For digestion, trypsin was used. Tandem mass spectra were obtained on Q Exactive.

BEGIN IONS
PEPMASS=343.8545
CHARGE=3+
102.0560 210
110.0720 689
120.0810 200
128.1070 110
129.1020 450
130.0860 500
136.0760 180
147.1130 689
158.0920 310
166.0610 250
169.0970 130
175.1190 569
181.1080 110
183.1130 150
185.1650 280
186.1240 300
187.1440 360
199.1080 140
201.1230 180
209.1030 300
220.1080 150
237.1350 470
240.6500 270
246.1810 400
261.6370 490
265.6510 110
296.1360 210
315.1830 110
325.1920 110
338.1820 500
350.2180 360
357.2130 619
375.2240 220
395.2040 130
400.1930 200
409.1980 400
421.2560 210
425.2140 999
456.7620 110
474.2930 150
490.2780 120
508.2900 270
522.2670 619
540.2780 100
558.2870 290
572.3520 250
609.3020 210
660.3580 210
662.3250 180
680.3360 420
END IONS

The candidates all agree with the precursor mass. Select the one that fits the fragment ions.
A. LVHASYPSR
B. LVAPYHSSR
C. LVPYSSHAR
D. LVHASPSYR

Selected: D, LVHASPSYR. Matched b and y ions stand at 9 for A, 2 for B, 2 for C and 11 for D.

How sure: 99%
Peak identities: 110.07 imm(H), 136.08 imm(Y), 158.09 y1-17, 175.12 y1, 181.11 int(HA-28), 185.17 a2, 209.10 int(HA), 237.14 int(VH), 261.64 y4^2+, 296.14 int(HAS), 338.18 y2, 350.22 b3, 395.20 int(VHAS), 400.19 y7-18^2+, 409.20 y7^2+, 421.26 b4, 425.21 y3, 490.28 b5-18, 508.29 b5, 522.27 y4, 609.30 y5, 662.33 y6-18, 680.34 y6